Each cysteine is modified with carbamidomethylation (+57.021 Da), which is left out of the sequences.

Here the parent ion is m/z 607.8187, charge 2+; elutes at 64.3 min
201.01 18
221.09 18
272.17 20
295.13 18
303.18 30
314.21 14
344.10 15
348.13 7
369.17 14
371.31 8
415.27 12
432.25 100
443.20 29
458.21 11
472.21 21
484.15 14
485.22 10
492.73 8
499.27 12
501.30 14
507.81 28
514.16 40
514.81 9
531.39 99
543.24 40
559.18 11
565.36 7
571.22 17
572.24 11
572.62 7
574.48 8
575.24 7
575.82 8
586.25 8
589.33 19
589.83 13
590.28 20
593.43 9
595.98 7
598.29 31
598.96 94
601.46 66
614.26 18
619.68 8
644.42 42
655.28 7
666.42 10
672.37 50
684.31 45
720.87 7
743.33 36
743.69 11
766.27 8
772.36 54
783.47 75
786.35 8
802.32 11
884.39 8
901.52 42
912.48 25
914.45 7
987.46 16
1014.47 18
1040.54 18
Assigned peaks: b(2) (201.01) | y(2) (303.18) | b(3) (314.21) | a(4) (415.27) | y(3) (432.25) | b(4) (443.20) | y(8)++ (507.81) | y(4) (531.39) | b(5) (571.22) | y(9)++ (572.62) | prec-H2O++ (598.96) | y(5) (644.42) | b(6)-H2O (666.42) | b(6) (684.31) | b(7)-NH3 (766.27) | y(6) (772.36) | b(7) (783.47) | y(7) (901.52) | b(8) (912.48) | y(8) (1014.47) | b(9) (1040.54)
Best candidate: AEIEQIVEQR (very strong)
Molecular formula: C51H87N15O19
Precursor mass error: -6.1 ppm
Matched intensity: 53%
Bond coverage: 9 of 9
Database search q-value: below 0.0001
Neutral mass: 1213.623 Da
Order taken from the database: none

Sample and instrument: Biological source: Prymnesium parvum. Experimental condition: strain: 12B1; material: lyophilized cell pellet; extract: tryptic peptides (urea/SDS lysate). Digested with trypsin. Recorded with CID fragmentation (instrument: Orbitrap Fusion). The fragment scans are low resolution (about ±0.5 m/z).